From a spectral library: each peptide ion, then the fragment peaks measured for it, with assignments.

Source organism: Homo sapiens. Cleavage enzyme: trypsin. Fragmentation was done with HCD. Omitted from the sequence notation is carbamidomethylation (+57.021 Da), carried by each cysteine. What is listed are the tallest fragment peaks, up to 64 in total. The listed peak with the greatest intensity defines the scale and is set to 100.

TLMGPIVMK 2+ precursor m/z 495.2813
101.071 (11%)
102.055 (2%)
104.053 (5%) "M immonium"
120.081 (26%)
129.103 (17%) "y1-18"
130.086 (13%) "y1-17"
136.076 (2%)
142.123 (3%)
143.118 (11%)
147.113 (21%) "y1"
155.082 (4%) "internal-GP"
155.118 (4%)
157.097 (2%)
157.134 (2%)
169.134 (6%)
171.113 (2%)
173.093 (4%)
173.129 (2%)
183.149 (7%) "internal-PI-28"
185.093 (1%)
185.129 (1%)
185.165 (6%) "internal-IV-28"
187.144 (100%) "a2"
197.128 (4%) "b2-18"
199.181 (2%)
201.124 (6%)
211.144 (4%) "internal-PI"
213.160 (2%) "internal-IV"
215.140 (23%) "b2"
217.083 (2%)
223.108 (2%)
233.165 (12%)
244.166 (7%)
258.144 (2%)
261.160 (3%)
268.166 (4%) "internal-GPI"
278.152 (4%) "y2"
286.122 (2%) "internal-MGP"
291.166 (1%)
294.183 (2%) "y5^2+"
339.239 (2%)
367.236 (4%) "internal-GPIV"
371.211 (5%)
377.223 (7%) "y3"
398.153 (1%)
399.202 (3%)
422.277 (2%)
440.288 (2%)
453.253 (1%)
469.277 (2%)
470.281 (2%)
498.275 (7%)
528.162 (2%)
545.298 (4%)
573.324 (4%)
587.355 (5%) "y5"
629.315 (2%)
638.237 (2%)
644.381 (14%) "y6"
675.232 (2%)
731.405 (15%)
774.299 (8%)
775.420 (22%) "y7"
844.487 (2%)
Match confidence: almost certain, 99%

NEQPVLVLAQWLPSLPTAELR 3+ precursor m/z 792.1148
101.072 (11%) "Q immonium"
120.082 (5%)
130.066 (7%)
132.081 (2%)
136.076 (5%)
157.098 (2%) "internal-PS-28"
159.093 (44%) "W immonium"
167.083 (3%) "internal-PS-18"
169.134 (1%) "internal-PV-28"
175.120 (4%) "y1"
183.151 (1%) "internal-LP-28"
185.093 (4%) "internal-PS"
185.129 (3%) "internal-LA"
197.130 (5%) "internal-PV"
200.104 (5%) "internal-AQ"
201.124 (1%) "internal-SL"
211.145 (3%) "internal-LP"
213.161 (2%) "internal-VL"
216.099 (3%) "a2"
226.084 (2%) "b2-18"
244.094 (7%) "b2"
261.121 (1%)
272.177 (1%) "internal-WL-28"
280.167 (11%) "internal-LPS-18"
288.205 (4%) "y2"
298.178 (5%) "internal-LPS"
300.173 (1%) "internal-WL"
302.723 (3%)
310.214 (3%) "internal-PVL"
313.189 (3%) "internal-LAQ"
355.126 (3%) "b3-17"
372.153 (13%) "b3"
390.718 (2%)
393.251 (2%)
409.283 (4%) "internal-PVLV"
412.257 (1%) "internal-VLAQ"
447.260 (4%)
482.780 (1%)
492.283 (8%) "y9^2+"
499.269 (1%) "internal-LAQW"
568.277 (1%) "b5"
593.404 (4%) "internal-PVLVLA"
634.344 (1%)
681.358 (5%) "b6"
686.387 (25%) "y6"
721.465 (4%)
780.428 (12%) "b7"
799.471 (5%) "y7"
838.433 (1%)
886.507 (5%) "y8"
893.514 (4%) "b8"
907.547 (5%)
947.531 (1%) "b9-17"
951.522 (3%)
952.526 (4%)
964.552 (4%) "b9"
966.541 (1%)
983.558 (100%) "y9"
1011.507 (1%)
1020.631 (1%)
1092.611 (8%) "b10"
1096.644 (10%) "y10"
1278.693 (1%) "b11"
1282.721 (6%) "y11"
Match confidence: almost certain, 99%

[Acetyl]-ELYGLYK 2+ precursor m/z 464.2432
119.049 (1%)
120.081 (13%)
126.055 (4%)
129.102 (19%) "y1-18"
130.086 (10%) "y1-17"
134.993 (1%)
136.075 (62%) "Y immonium"
143.118 (2%) "internal-GL-28"
144.065 (46%) "a1"
147.112 (24%) "y1"
159.091 (4%)
167.055 (6%)
170.060 (1%)
171.112 (2%) "internal-GL"
172.060 (48%) "b1"
175.118 (2%)
199.180 (2%)
215.138 (2%)
221.091 (9%) "internal-YG"
223.063 (2%)
223.107 (6%)
227.176 (4%)
239.138 (2%)
249.159 (36%) "internal-LY-28"
251.102 (5%)
257.149 (1%) "a2"
258.181 (1%)
275.207 (5%)
277.154 (11%) "internal-LY"
285.143 (14%) "b2"
289.154 (5%)
292.165 (10%) "y2-18"
310.175 (62%) "y2"
322.176 (2%) "y5^2+"
334.175 (50%) "internal-LYG"
343.013 (4%)
345.222 (1%)
359.028 (15%)
360.028 (29%)
361.025 (51%)
378.717 (4%) "y6^2+"
380.147 (1%)
419.264 (10%)
423.258 (9%) "y3"
430.088 (9%)
431.086 (26%)
438.269 (12%)
447.118 (2%)
447.259 (10%) "internal-LYGL"
448.206 (1%) "b3"
452.217 (3%)
458.307 (2%)
469.244 (9%)
475.222 (3%)
480.281 (86%) "y4"
497.238 (6%) "internal-YGLY"
505.227 (2%) "b4"
551.354 (3%)
582.326 (4%)
610.312 (2%)
643.343 (100%) "y5"
668.444 (2%)
698.421 (2%)
756.426 (78%) "y6"
Match confidence: almost certain, 99%